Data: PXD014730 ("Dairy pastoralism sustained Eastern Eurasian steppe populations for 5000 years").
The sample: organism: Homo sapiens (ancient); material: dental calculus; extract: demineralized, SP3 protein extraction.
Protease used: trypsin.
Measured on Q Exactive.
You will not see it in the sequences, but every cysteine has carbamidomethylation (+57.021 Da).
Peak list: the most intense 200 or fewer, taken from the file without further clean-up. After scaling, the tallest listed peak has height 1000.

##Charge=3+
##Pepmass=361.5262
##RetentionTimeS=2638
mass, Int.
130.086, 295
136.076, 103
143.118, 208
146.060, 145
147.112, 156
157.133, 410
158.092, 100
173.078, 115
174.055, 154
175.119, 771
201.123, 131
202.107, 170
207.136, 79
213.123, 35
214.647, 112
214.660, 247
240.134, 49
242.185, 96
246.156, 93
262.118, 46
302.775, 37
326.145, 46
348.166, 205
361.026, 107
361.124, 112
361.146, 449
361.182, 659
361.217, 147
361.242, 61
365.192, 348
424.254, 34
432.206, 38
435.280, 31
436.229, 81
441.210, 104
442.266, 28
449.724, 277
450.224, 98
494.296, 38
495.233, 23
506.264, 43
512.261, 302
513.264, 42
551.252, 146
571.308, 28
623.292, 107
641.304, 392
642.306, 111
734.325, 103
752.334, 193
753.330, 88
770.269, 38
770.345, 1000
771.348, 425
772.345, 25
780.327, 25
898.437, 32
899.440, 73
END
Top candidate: ALKEEFW[+3.9949]R
Probability correct: 0.90
Modified residues: oxidation to kynurenine on W7
Bonds covered: 7 of 7
Neutral mass: 1081.557 Da
Residues whose order the peaks leave open: none
Ion assignments:
- 770.345: y5
- 175.119: y1
- 771.348: y5 isotope
- 157.133: a2
- 641.304: y4
- 365.192: y2
- 512.261: y3
- 449.724: y6²⁺
- 348.166: y2-NH3
- 752.334: y5-H2O
- 642.306: y4 isotope
- 623.292: y4-H2O
- 441.210: y6-NH3²⁺
- 158.092: y1-NH3
- 450.224: y6²⁺ isotope
- 242.185: internal-LK
- 506.264: y7²⁺
- 513.264: y3 isotope
- 213.123: b4-NH3²⁺
- 424.254: b4-H2O
- 898.437: y6
- 442.266: b4
- 571.308: b5
- 772.345: y5 2nd isotope
- 495.233: y3-NH3